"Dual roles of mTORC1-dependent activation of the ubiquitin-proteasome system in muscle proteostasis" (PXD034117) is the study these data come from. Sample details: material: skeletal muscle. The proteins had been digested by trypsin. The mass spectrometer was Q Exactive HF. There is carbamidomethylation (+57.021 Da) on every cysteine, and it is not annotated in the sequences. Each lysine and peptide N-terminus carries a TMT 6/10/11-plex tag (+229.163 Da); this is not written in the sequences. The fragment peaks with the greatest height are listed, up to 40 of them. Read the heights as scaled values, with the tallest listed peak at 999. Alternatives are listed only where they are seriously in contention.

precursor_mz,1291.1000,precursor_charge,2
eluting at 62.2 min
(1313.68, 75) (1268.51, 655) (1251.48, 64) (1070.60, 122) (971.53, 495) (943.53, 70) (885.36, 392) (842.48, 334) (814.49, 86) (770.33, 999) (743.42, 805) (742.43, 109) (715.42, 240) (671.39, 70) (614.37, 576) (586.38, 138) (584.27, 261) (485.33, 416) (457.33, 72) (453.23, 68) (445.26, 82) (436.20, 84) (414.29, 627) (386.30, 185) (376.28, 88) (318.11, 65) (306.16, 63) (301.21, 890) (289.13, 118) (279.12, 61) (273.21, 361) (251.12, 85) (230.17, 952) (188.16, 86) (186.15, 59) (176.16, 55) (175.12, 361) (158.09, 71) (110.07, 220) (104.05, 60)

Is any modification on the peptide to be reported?
Negative.

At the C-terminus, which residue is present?
Arginine [R].

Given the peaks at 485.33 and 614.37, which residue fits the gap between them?
Difference 129.04, in line with glutamate (E) (residue mass 129.04).

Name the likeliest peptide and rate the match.
ALAEEVEVQDGPNDDGEMFMR
Confidence: 99%
Not ruled out: nothing close

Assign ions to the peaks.
770.33 (y(6)), 230.17 (tag ion), 301.21 (b(1)), 743.42 (b(5)), 1268.51 (y(11)), 414.29 (b(2)), 614.37 (b(4)), 971.53 (b(7)), 485.33 (b(3)), 885.36 (y(7)), 273.21 (a(1)), 175.12 (y(1)), 842.48 (b(6)), 584.27 (y(4)), 715.42 (a(5)), 386.30 (a(2)), 586.38 (a(4)), 1070.60 (b(8)), 289.13 (y(2)-NH3), 814.49 (a(6)), 251.12 (internal MF-CO), 436.20 (y(3)-NH3), 1313.68 (b(10)), 457.33 (a(3)), 158.09 (y(1)-NH3), 943.53 (a(7)), 453.23 (y(3)), 318.11 (internal GEM), 1251.48 (y(11)-NH3), 306.16 (y(2)), 279.12 (internal MF), 104.05 (imm M)

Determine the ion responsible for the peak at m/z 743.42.
The peak at m/z 743.42 is b(5): the first 5 residues (ALAEE), charge 1+.

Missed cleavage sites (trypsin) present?
None present.

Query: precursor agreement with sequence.
Error +6.9 ppm vs. calculated m/z 1291.0910.

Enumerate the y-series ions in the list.
y1, y2, y3, y4, y6, y7 and y11.